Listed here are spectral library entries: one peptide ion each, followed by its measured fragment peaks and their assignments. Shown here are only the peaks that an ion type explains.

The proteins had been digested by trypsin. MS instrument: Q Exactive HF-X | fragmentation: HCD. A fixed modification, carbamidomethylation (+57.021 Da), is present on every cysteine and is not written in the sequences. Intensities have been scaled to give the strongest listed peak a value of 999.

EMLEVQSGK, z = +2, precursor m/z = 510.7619
101.073 <274> (Q immonium)
102.057 <272> (a1)
129.104 <408> (y1-H2O)
130.088 <150> (y1-NH3)
147.115 <315> (y1)
204.138 <201> (y2)
233.099 <680> (a2)
243.083 <164> (b2-H2O)
261.094 <351> (b2)
291.171 <580> (y3)
356.169 <335> (b3-H2O)
401.220 <145> (y4-H2O)
402.205 <260> (y4-NH3)
419.232 <363> (y4)
518.300 <979> (y5)
629.331 <201> (y6-H2O)
647.345 <999> (y6)
760.432 <795> (y7)
Match probability: 99%

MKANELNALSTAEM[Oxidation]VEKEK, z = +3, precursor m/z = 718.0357
104.055 <158> (M immonium)
129.104 <999> (y1-H2O)
147.115 <169> (y1)
260.147 <206> (b2)
404.261 <86> (y3)
436.723 <107> (b8++)
532.263 <149> (y9-NH3++)
584.289 <85> (y10++)
674.354 <216> (y18+++)
696.702 <114> (precursor-CH4SO+++)
712.364 <112> (precursor-NH3+++)
789.917 <84> (y14++)
872.437 <217> (b8)
890.432 <362> (y7-H2O)
891.435 <510> (y7-NH3)
908.452 <144> (y7)
911.460 <117> (y16++)
914.983 <103> (y17-CH4SO++)
915.480 <132> (y17-CH4SO++ iso1)
946.980 <394> (y17++)
979.493 <142> (y8)
985.521 <132> (b9)
1080.541 <106> (y9)
1167.575 <251> (y10)
Match probability: 99%